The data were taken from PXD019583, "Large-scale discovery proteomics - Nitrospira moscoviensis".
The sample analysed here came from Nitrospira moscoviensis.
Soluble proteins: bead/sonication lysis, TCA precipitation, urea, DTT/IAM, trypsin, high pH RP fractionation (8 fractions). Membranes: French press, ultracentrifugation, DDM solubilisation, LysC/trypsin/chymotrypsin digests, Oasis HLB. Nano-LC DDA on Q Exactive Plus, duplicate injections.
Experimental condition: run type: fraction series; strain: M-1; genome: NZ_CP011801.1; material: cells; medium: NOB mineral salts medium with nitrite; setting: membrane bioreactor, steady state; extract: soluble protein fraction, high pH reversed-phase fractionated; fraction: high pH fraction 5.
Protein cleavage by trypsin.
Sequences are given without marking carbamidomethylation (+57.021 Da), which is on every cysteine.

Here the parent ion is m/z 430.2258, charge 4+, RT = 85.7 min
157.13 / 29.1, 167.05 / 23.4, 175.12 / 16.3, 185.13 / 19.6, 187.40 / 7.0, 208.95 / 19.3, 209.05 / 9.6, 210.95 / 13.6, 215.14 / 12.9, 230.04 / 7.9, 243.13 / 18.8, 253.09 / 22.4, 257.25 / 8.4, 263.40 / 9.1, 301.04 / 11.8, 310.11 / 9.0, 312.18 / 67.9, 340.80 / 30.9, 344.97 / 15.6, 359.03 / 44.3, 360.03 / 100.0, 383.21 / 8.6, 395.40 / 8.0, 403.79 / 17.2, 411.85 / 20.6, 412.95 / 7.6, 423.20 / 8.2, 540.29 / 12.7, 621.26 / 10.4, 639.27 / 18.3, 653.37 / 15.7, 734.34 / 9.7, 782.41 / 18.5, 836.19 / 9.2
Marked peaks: 175.12 = y1; 253.09 = b2; 310.11 = b3; 312.18 = y2; 423.20 = b4; 621.26 = b6-H2O; 639.27 = b6; 653.37 = y5; 734.34 = b7-H2O; 782.41 = y6
First choice: DHGLDTLALELLDHR
Probability correct: 0.99
Chemical formula: C74H120N22O25
Calculated monoisotopic mass: 1716.8795 Da
Precursor error: -3.1 ppm
Intensity explained: 30%
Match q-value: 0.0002
Protein match: DNA polymerase I (polA, A0A0K2GIU7)
Location: 407-421
Order taken from the database: D1-H2, D5-T6, L7-L9, L11-D13